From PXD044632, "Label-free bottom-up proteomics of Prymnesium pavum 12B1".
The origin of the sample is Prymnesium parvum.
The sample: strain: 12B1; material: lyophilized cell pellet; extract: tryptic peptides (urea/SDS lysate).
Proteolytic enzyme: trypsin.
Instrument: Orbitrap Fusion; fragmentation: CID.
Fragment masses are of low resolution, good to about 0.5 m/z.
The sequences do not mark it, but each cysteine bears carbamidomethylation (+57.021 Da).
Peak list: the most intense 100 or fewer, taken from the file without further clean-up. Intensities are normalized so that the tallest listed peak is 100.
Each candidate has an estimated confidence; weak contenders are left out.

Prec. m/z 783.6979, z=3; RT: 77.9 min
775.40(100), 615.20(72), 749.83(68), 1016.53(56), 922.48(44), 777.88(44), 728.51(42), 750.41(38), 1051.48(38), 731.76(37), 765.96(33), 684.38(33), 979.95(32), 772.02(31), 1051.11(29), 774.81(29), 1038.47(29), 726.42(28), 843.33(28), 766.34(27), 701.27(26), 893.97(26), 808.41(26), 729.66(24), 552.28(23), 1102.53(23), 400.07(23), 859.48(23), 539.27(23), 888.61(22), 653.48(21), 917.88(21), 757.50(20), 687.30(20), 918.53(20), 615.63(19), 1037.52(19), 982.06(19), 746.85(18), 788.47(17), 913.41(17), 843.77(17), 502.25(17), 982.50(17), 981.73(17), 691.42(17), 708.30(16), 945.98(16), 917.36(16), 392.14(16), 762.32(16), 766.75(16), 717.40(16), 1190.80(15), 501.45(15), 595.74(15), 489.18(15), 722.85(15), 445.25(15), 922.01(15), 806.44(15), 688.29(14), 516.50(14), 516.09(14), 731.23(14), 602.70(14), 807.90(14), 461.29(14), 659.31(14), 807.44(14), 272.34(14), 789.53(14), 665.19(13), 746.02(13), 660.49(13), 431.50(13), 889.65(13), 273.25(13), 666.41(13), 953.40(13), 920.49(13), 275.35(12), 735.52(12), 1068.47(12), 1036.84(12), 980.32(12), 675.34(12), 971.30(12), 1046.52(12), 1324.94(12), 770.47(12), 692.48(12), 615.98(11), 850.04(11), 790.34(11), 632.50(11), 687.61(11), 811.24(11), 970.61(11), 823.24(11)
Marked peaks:
y2	275.35
y4	445.25
y5	516.50
y7	728.51
y8	888.61
y13 2+	749.83
y17 2+	922.01
y18 2+	979.95
b3	392.14
b6	665.19
b13 2+	731.76
b14 2+	811.24
b16 2+	917.36
b18 2+	981.73
b4-H2O	489.18
y6 or y17 3+	615.20
p-H2O 3+	777.88
y7 13C	729.66
y8 13C	889.65
Interpretation: [Formyl]-TFDDGTADRPYGHCIVAGIQK [70%]